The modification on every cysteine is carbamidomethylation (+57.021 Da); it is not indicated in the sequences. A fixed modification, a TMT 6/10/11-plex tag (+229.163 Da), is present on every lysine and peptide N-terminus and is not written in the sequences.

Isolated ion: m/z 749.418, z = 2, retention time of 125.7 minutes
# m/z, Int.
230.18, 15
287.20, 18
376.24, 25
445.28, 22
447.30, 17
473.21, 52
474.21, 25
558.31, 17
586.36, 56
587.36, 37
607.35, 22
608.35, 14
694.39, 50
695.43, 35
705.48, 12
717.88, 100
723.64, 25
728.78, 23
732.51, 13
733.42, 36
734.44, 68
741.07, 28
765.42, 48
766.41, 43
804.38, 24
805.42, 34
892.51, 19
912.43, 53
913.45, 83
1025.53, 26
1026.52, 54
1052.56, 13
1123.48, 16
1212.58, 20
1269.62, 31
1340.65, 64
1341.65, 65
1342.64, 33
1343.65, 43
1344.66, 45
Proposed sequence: GWLFASCAK - very strong
Cleavages seen: 8 of 8
Protein: Transducin beta-like protein 3 (TBL3, Q12788)
Protein positions: 388-396
Protein's organism: Homo sapiens
Precursor neutral mass: 1496.821 Da
Explained peaks:
  376.24 y1
  447.30 y2
  607.35 y3
  694.39 y4
  765.42 y5
  912.43 y6
  1025.53 y7
  287.20 b1
  473.21 b2
  586.36 b3
  733.42 b4
  804.38 b5
  445.28 a2
  558.31 a3
  705.48 a4

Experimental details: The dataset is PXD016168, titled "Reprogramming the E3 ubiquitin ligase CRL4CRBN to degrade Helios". The origin of the sample is Homo sapiens. The sample: run type: fraction series; strain: Jurkat; material: cells; health: T-cell acute lymphoblastic leukemia cell line; time: 4 hours; tmt channels: vehicle (DMSO) x3, ALV1 1 µM, ALV2 1 µM; fraction: 6. The enzyme used for digestion was trypsin. MS/MS on Orbitrap Fusion Lumos, fragmentation by CID. Fragments were measured at unit resolution, so match them within 0.5 m/z.